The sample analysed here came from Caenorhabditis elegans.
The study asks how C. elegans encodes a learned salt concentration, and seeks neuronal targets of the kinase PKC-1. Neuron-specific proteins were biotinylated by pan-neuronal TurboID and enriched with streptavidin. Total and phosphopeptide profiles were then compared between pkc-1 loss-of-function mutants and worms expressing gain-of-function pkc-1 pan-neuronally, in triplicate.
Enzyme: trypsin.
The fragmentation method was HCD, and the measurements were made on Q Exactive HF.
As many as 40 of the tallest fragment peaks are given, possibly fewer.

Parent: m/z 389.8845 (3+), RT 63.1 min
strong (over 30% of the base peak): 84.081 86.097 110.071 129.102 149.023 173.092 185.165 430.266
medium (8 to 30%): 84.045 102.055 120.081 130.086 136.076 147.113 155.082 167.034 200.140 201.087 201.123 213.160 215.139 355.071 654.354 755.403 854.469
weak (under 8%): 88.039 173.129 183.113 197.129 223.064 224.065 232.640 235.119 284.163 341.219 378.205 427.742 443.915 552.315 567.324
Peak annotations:
- 86.10: Imm-L/I
- 173.09: a2
- 185.17: LV-28 internal
- 84.08: Imm-K-17
- 129.10: y1-18
- 110.07: Imm-H
- 430.27: y4
- 201.09: b2
- 102.06: Imm-E
- 755.40: y7
- 147.11: y1
- 84.05: Imm-E-18
- 130.09: y1-17
- 654.35: y6
- 201.12: VT internal
- 854.47: y8
- 213.16: LV internal
- 378.21: y7^2
- 183.11: VT-18 internal
- 173.13: VT-28 internal
- 284.16: y5^2
- 567.32: y5
- 427.74: y8^2
- 235.12: HP internal
Proposed peptide: AELVTSHPSVK
Est. probability: 0.99
PTMs: none | Molecular formula: C51H86N14O17 | Precursor error: +1.8 ppm | Bonds covered: 7 of 10 | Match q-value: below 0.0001 | Measured neutral mass: 1166.632 Da | Residues whose order the peaks leave open: A1-E2, P8-V10